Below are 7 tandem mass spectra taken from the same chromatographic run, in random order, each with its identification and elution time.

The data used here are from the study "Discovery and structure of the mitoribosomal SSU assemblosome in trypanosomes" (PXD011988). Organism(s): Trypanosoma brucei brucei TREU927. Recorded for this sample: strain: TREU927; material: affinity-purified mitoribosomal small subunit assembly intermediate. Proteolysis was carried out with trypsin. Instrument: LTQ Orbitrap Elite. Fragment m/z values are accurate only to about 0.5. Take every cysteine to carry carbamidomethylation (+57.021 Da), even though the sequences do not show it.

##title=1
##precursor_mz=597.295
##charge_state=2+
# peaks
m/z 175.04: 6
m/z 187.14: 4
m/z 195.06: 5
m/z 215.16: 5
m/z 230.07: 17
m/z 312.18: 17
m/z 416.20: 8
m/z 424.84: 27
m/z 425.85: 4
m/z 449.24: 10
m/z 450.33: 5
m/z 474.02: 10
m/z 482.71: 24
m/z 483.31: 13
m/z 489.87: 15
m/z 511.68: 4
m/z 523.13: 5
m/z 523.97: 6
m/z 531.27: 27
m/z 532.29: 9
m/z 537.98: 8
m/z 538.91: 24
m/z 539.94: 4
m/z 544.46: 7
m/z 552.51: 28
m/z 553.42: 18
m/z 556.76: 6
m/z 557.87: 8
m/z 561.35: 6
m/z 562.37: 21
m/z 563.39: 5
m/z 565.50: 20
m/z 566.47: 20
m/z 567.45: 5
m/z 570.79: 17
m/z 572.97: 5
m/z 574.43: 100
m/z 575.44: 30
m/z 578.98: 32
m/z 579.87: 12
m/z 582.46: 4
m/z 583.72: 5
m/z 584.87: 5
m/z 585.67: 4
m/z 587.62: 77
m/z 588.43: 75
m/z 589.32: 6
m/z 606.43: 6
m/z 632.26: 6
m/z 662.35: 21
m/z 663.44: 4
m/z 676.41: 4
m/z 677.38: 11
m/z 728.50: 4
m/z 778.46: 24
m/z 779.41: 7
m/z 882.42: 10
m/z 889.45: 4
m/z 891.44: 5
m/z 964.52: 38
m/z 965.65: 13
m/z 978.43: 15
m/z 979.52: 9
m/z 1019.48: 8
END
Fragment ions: y7 = 964.52 | y6 = 778.46 | y7(2+) = 482.71 | y4 = 562.37 | b2 = 230.07 | y2 = 312.18 | y7 isotope = 965.65 | y5 = 677.38 | y3 = 449.24 | b7 = 882.42 | y8-18(2+) = 537.98 | b3 = 416.20 | b8 = 1019.48 | y6 isotope = 779.41 | b5 = 632.26 | y1 = 175.04 | y4 isotope = 563.39 | b6-17 = 728.50
Leading candidate: TQWTDLHHR [high, 99%]
tR = 6.0 min

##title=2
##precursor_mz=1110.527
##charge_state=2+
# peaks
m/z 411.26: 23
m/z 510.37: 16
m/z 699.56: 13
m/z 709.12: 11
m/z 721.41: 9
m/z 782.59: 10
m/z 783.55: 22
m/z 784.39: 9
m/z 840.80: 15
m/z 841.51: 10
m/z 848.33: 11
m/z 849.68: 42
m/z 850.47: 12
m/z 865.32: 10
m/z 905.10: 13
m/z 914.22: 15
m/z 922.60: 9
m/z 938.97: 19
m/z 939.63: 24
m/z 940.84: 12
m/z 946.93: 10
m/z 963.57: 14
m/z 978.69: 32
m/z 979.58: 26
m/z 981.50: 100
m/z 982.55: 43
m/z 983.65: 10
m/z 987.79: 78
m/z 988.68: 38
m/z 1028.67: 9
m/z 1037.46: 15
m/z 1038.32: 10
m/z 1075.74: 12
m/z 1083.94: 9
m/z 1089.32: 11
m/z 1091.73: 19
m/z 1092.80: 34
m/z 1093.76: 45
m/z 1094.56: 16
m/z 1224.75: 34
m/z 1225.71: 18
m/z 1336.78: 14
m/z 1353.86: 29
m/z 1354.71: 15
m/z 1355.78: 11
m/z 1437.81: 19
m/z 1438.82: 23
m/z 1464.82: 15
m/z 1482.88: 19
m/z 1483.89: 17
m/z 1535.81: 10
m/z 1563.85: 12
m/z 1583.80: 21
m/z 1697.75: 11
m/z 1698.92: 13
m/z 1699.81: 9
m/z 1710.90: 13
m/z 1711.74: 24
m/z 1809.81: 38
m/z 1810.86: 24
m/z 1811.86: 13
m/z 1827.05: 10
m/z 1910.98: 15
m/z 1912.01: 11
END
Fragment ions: y17(2+) = 987.79 | y15(2+) = 849.68 | y11 = 1224.75 | y17-18(2+) or b8-18 = 978.69 | y12 = 1353.86 | y8 = 939.63 | y3 = 411.26 | y7 = 783.55 | y14 = 1583.80 | b12 = 1437.81 | y13 = 1482.88 | y10-18 = 1091.73 | y11 isotope = 1225.71 | y13 isotope = 1483.89 | y4 = 510.37 | b17 = 1910.98 | y13-18 = 1464.82 | y12 isotope = 1354.71 | y16(2+) = 914.22 | y12-17 = 1336.78 | b15 = 1710.90 | b14-18 = 1563.85 | b17 isotope = 1912.01 | y16 = 1827.05 | b6-17 = 721.41 | y8-17 = 922.60 | y7 isotope = 784.39
Leading candidate: FVFENTEEDGIRGSEVTYK [high, 99%]
tR = 36.9 min

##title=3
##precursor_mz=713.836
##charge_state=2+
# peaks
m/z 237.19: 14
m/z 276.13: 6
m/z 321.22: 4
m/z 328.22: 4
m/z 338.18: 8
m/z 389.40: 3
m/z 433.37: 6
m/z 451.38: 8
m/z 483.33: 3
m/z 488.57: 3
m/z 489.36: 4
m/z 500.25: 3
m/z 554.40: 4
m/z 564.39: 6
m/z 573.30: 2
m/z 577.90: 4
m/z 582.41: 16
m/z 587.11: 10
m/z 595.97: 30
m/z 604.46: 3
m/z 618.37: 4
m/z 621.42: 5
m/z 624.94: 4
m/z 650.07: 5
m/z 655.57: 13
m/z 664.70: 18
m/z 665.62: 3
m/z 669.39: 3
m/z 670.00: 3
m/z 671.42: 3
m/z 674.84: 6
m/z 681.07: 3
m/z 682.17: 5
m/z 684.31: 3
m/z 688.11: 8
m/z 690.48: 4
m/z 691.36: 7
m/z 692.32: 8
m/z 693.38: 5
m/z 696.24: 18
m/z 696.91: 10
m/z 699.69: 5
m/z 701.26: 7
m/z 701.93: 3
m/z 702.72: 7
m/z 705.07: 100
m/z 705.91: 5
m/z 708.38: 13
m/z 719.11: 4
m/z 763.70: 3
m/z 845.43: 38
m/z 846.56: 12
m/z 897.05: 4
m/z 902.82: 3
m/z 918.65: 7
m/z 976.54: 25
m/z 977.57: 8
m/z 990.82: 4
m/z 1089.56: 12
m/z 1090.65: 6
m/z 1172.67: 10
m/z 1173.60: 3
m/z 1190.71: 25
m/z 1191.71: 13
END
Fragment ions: precursor-18(2+) = 705.07 | y7 = 845.43 | y10(2+) = 595.97 | y8 = 976.54 | y10 = 1190.71 | y11(2+) = 664.70 | b5 = 582.41 | b2 = 237.19 | y10 isotope = 1191.71 | y6 = 708.38 | y11-18(2+) = 655.57 | y9 = 1089.56 | y7 isotope = 846.56 | y10-18(2+) = 587.11 | y10-18 = 1172.67 | b3 = 338.18 | b4 = 451.38 | y8 isotope = 977.57 | b5-18 = 564.39 | y9 isotope = 1090.65 | b4-18 = 433.37 | y5 = 621.42 | a5 = 554.40
Leading candidate: VHTLMHSNCTAR [high, 99%]
tR = 3.9 min

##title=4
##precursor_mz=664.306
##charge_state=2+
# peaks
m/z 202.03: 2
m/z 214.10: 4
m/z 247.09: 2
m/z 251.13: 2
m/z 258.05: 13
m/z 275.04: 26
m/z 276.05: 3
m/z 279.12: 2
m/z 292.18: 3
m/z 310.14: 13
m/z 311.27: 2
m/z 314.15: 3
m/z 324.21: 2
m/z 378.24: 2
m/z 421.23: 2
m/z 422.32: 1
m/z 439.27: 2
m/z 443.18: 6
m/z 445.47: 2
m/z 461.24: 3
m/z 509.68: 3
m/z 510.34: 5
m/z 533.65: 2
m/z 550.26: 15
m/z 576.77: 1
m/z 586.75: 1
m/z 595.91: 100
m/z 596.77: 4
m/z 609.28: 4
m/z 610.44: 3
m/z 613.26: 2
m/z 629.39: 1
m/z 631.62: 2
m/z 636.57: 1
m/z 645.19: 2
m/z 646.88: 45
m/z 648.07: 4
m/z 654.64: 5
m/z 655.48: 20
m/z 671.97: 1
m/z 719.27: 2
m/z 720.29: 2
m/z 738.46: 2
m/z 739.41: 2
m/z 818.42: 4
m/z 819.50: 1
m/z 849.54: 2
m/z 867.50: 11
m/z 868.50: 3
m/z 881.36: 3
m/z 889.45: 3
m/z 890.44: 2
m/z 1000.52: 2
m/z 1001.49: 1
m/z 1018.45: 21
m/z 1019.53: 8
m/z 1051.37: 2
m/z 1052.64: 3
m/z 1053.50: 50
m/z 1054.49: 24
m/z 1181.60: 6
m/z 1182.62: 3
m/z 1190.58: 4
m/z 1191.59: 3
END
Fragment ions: y9(2+) = 595.91 | y8 = 1053.50 | b2 = 275.04 | y8 isotope = 1054.49 | b8 = 1018.45 | precursor-18(2+) = 655.48 | y2 = 310.14 | b2-17 = 258.05 | y7 = 867.50 | b8 isotope = 1019.53 | b9 = 1181.60 | b3-18 = 443.18 | y4 = 510.34 | y5 = 609.28 | y9 = 1190.58 | b6 = 818.42 | b3 = 461.24 | y2-18 = 292.18 | y7 isotope = 868.50 | b9 isotope = 1182.62 | y9 isotope = 1191.59 | b7 = 889.45 | a2 = 247.09 | y6 = 738.46 | b5 = 719.27 | y3-18 = 421.23 | b8-18 = 1000.52 | y3 = 439.27 | b7 isotope = 890.44 | b8-18 isotope = 1001.49 | b6 isotope = 819.50
Leading candidate: HHWEEVAEYK [high, 99%]
tR = 12.5 min

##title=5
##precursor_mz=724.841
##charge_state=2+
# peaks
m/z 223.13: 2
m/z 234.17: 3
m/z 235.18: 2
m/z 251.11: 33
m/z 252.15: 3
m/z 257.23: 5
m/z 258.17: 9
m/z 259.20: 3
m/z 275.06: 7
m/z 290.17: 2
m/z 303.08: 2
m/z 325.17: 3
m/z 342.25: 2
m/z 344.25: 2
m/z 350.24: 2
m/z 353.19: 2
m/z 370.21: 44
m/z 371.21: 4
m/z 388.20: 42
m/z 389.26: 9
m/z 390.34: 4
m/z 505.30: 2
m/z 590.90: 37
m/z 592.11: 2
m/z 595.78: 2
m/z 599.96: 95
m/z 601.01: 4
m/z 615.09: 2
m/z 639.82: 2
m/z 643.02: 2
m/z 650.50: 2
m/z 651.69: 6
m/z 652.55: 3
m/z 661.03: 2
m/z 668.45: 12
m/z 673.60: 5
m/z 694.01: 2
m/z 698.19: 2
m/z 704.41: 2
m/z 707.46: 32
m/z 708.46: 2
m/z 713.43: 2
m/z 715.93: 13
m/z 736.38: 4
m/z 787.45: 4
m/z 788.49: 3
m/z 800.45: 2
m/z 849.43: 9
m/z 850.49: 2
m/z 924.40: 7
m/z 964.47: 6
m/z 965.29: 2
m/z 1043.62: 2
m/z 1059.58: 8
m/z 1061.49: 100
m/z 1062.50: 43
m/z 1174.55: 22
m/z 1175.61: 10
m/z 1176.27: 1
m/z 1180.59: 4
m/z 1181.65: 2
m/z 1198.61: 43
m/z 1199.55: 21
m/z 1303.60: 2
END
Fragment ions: y10 = 1061.49 | y11(2+) = 599.96 | b3-18 = 370.21 | y11 = 1198.61 | y10 isotope = 1062.50 | b3 = 388.20 | y11-18(2+) = 590.90 | b2 = 251.11 | b11 = 1174.55 | y11 isotope = 1199.55 | precursor-18(2+) = 715.93 | y12(2+) = 668.45 | b11 isotope = 1175.61 | y2-17 = 258.17 | y8 = 849.43 | b3 isotope = 389.26 | b10 = 1059.58 | y2 = 275.06 | y9 = 964.47 | y2-18 = 257.23 | y11-18 = 1180.59 | y7 = 736.38 | y6(2+) = 325.17 | b2-17 = 234.17 | y8 isotope = 850.49 | y9 isotope = 965.29 | y10-18 = 1043.62 | b6 = 713.43 | b7 = 800.45 | y11-18 isotope = 1181.65 | y4 = 505.30
Leading candidate: LHHPDISSGDDQK [high, 99%]
tR = 4.4 min

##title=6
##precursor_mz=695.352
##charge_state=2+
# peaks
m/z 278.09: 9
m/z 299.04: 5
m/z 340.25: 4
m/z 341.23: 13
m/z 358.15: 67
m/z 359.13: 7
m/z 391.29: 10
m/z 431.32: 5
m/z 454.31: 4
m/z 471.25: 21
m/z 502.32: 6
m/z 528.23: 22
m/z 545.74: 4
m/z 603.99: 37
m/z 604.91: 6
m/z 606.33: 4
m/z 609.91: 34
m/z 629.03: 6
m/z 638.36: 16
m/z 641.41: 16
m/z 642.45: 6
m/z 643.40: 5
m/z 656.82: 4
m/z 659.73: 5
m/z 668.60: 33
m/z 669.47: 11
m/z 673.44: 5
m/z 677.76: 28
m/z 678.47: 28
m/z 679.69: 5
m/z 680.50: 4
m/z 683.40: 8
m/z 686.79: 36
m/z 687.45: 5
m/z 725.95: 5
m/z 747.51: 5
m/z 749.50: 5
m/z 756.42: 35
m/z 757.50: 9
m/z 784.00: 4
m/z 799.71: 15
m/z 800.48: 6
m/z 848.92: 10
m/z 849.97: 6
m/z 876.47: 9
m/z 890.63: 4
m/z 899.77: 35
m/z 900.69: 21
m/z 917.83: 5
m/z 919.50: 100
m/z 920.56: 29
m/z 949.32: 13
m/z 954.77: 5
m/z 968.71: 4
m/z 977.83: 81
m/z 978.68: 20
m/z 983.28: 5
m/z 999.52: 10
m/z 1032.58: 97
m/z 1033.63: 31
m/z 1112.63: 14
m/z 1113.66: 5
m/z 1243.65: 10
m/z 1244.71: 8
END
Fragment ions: y7 = 919.50 | y8 = 1032.58 | b3 = 358.15 | precursor-18(2+) = 686.79 | y6 = 756.42 | y9(2+) = 609.91 | y8 isotope = 1033.63 | y7 isotope = 920.56 | y4 = 528.23 | b4 = 471.25 | y5 = 641.41 | y10(2+) = 638.36 | b9 = 1112.63 | b3-17 = 341.23 | b10 = 1243.65 | b8 = 999.52 | y3 = 391.29 | y6 isotope = 757.50 | y2 = 278.09 | b10 isotope = 1244.71 | b3 isotope = 359.13 | y5 isotope = 642.45 | b9 isotope = 1113.66 | b4-17 = 454.31 | b3-18 = 340.25 | a5 = 606.33
Leading candidate: NGWLYDLHLMK [high, 99%]
tR = 52.0 min

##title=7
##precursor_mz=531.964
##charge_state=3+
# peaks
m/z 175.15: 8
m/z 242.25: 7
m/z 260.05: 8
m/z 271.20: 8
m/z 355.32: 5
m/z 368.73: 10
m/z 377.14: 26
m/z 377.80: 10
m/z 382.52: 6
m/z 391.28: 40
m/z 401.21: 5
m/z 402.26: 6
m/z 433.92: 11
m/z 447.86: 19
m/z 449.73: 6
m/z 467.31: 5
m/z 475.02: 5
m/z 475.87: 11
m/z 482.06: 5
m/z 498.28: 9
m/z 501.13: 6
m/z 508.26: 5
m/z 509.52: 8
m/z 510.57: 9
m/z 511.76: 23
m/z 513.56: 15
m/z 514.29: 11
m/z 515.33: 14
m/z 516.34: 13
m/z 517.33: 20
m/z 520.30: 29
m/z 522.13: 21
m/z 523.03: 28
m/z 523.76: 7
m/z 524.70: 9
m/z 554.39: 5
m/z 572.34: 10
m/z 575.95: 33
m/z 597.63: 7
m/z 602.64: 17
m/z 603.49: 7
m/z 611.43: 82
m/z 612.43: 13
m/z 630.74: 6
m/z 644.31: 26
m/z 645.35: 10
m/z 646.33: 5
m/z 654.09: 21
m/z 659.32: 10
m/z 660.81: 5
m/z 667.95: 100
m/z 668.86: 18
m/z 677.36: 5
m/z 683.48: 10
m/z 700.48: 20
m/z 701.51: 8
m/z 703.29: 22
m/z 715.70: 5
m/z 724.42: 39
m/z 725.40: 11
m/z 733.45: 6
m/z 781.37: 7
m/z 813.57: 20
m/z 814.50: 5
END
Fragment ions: b12(2+) = 667.95 | b11(2+) = 611.43 | b7(2+) = 391.28 | b13(2+) = 724.42 | b10(2+) = 575.95 | b6 = 644.31 | b9(2+) = 511.76 | y7 = 813.57 | y6 = 700.48 | b8(2+) = 447.86 | y8(2+) = 475.87 | b6 isotope = 645.35 | y6-17 = 683.48 | y5 = 572.34 | b5-18 or y13(3+) = 498.28 | y2 = 260.05 | y6 isotope = 701.51 | b7 = 781.37 | y2-18 = 242.25 | b4 = 402.26 | y5-18 = 554.39 | y7 isotope = 814.50 | y3-18 = 355.32
Leading candidate: TRGSNQHLQQALLK [high, 99%]
tR = 7.0 min